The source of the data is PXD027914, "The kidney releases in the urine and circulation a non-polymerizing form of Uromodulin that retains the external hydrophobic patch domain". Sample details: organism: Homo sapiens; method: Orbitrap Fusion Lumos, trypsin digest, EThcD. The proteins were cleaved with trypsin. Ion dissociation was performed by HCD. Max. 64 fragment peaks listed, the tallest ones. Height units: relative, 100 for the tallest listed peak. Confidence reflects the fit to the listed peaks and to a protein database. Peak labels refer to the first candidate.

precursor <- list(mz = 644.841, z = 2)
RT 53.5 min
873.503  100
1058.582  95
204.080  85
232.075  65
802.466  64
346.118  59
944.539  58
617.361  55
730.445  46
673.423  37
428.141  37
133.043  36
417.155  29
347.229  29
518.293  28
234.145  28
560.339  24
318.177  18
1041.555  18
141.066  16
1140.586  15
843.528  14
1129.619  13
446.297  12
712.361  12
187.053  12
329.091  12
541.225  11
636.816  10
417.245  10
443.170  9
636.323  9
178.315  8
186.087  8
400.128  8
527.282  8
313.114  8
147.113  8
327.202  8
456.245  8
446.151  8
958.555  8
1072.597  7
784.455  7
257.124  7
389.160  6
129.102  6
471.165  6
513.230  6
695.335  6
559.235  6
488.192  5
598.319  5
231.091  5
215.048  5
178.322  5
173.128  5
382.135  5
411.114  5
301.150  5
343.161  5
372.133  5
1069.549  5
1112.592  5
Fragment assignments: [(617.36, "y6"), (730.45, "y7"), (428.14, "b4-H2O"), (518.29, "y5"), (318.18, "y3"), (843.53, "y8"), (541.23, "b5-H2O"), (417.25, "y4"), (636.32, "precursor-NH3²⁺"), (313.11, "b3-H2O"), (147.11, "y1"), (456.25, "NDLI internal"), (446.15, "b4"), (958.56, "y9"), (1072.60, "y10"), (129.10, "y1-H2O"), (559.24, "b5"), (301.15, "y3-NH3"), (343.16, "NDL internal")]
Top hit: ESNDLIVTVNGK
Estimated confidence: high, 99%
Mods: none; Monoisotopic mass: 1287.6670 Da; Explained intensity: 23%; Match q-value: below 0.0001; Observed mass: 1287.667 Da
Probably mixed in: C(cam)ANAAELNVLSK (2+, m/z 645.33): b2 232.08, y2 234.15, b3 346.12, y3 347.23, b4 417.16, y4 446.30, b5 488.19, y5 560.34, y6 673.42, y7 802.47, y8 873.50, y9 944.54, y10 1058.58, y11 1129.62